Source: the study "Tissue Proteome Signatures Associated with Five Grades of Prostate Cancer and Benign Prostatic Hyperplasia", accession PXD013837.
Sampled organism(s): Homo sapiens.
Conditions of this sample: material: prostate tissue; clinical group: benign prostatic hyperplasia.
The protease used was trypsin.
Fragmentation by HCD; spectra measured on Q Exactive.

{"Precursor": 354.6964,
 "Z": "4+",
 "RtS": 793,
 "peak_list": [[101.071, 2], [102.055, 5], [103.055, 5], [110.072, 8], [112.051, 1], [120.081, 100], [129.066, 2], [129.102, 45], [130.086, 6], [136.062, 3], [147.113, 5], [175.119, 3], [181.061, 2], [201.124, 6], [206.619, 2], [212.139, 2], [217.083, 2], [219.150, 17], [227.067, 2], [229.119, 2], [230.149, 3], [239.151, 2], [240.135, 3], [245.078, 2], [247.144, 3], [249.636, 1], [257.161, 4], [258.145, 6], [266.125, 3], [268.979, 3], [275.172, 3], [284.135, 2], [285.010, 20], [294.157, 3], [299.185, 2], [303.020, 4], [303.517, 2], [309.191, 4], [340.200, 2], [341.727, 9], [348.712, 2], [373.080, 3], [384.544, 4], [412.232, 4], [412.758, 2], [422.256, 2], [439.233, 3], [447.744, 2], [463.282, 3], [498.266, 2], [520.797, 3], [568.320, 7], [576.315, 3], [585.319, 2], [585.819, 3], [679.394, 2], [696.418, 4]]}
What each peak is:
y1 +K	147.113
y2 +Q	275.172
y3 +H	412.232
y3(2+)	206.619
y5 +GV	568.320
y6 +K	696.418
y6(2+)	348.712
y7(2+) +K	412.758
y8(2+) +T	463.282
y8(3+)	309.191
y9(2+) +D	520.797
y10(2+) +E	585.319
b2 +FV	247.144
y1-H2O	129.102
y1-NH3	130.086
y2-H2O	257.161
y2-NH3	258.145
y6-NH3	679.394
y6-NH3(2+)	340.200
y10-H2O(2+)	576.315
a2	219.150
internal VE-CO	201.124
internal TK-H2O	212.139
internal DT	217.083
internal ED-H2O	227.067
internal VE	229.119
internal TK	230.149
internal ED	245.078
internal HQ	266.125
internal GVH	294.157
imm(Q)	101.071
imm(E)	102.055
imm(H)	110.072
imm(F)	120.081
y10(2+) 13C	585.819
Sequences that fit: {"FVEDTKKGVHQK": "99%"}
Modifications: none
Theoretical neutral mass: 1414.7569 Da
Error: -0.3 ppm
Share of listed intensity explained: 77%
Backbone bonds with an ion: 9 of 11
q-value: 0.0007
Source protein: Carbonyl reductase [NADPH] 1 (CBR1, P16152)
Protein's organism: Homo sapiens
Observed mass: 1414.756 Da